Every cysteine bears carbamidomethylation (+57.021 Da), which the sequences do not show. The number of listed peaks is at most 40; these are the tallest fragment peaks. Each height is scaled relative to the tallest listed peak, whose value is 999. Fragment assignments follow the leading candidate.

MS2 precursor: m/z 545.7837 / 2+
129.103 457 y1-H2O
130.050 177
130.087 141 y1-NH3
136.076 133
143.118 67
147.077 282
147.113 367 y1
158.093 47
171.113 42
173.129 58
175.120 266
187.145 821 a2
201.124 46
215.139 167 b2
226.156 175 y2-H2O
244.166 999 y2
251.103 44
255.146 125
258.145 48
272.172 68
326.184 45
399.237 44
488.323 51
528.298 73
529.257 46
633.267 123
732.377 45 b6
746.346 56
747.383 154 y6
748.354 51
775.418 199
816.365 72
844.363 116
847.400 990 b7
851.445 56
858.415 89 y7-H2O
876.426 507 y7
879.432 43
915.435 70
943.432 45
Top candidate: TIETMRDPK
Posterior probability: 99%
Calculated mass: 1089.5488 Da | Precursor error: +3.7 ppm | Intensity explained: 66% | Cleavages seen: 5 of 8 | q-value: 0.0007 | Neutral mass: 1089.553 Da | Stretches of unproven order: T1-I2, T4-R6

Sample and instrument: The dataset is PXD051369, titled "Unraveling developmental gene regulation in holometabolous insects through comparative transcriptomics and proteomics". The biological material was derived from Bombyx mori. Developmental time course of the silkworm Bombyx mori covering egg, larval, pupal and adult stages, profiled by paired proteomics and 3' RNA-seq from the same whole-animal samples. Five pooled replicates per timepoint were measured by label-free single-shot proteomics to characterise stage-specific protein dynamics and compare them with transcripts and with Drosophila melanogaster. Conditions of this sample: material: whole animal; time: pupa, day 3 post-pupation; stage: pupa. enzyme=trypsin. Acquisition details: instrument Orbitrap Exploris 480, fragmentation HCD.